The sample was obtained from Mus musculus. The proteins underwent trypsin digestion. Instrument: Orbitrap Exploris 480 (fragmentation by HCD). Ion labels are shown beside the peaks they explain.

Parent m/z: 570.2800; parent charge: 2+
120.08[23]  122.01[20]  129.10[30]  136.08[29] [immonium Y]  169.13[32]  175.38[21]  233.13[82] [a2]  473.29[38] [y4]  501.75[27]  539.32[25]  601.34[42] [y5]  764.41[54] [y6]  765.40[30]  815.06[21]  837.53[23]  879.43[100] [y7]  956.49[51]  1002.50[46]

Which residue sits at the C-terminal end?
Arginine, symbol R.

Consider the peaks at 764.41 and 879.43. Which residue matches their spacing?
Here the gap is 115.02, a match for aspartate (D) with its residue mass of 115.03.

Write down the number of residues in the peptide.
9 residues long.

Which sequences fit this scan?
M(ox)LDYQGLQR, near certain, 99%